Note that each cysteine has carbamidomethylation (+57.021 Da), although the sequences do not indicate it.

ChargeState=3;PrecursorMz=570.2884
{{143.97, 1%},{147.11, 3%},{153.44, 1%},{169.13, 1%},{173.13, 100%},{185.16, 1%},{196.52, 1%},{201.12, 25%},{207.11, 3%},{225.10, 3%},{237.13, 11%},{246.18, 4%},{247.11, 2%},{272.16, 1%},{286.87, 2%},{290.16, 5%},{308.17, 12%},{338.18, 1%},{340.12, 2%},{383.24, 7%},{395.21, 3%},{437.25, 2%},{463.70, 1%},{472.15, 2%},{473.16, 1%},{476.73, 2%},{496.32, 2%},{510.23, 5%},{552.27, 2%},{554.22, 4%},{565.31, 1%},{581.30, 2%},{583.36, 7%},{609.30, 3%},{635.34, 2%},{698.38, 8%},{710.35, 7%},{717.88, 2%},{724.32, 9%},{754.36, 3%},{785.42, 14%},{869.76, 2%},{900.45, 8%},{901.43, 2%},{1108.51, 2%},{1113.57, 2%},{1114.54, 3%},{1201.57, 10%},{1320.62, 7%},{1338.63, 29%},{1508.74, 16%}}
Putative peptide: TVAVHSDVDSN[Deamidated]SLHVK
How sure: 0.99
Could also be: none found
PTMs: deamidation on N11
Elemental formula: C72H117N21O27
Calculated monoisotopic mass: 1707.8428 Da
Precursor mass error: +0.3 ppm
Bond coverage: 14 of 15
From protein: Propionyl-CoA carboxylase alpha chain, mitochondrial (pcca-1, Q19842)
Location: 75-90
Taxon: Caenorhabditis elegans
Observed mass: 1707.843 Da
Order not shown by the fragments: T1-V2
Fragment assignments: 147.11 y1, 246.18 y2, 383.24 y3, 496.32 y4, 583.36 y5, 698.38 y6, 785.42 y7, 900.45 y8, 1114.54 y10, 1201.57 y11, 1338.63 y12, 1508.74 y14, 201.12 b2, 272.16 b3, 710.35 b7, 1320.62 y12-18, 173.13 a2, 225.10 int(HS), 237.13 int(VH), 308.17 int(AVH), 338.18 int(SLH), 340.12 int(HSD), 395.21 int(AVHS), 437.25 int(SLHV)

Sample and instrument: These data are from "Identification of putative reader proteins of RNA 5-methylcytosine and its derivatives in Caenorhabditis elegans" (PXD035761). The material is from Caenorhabditis elegans. Experimental condition: material: whole worm lysate, RNA bait pulldown; time: gravid adult; medium: NGM plates with E. coli HB101. Proteolysis: trypsin. Mass spectrometer used: Q Exactive. Peaks come from MaxQuant's processed lists, in which most multiply charged fragments are given as 1+.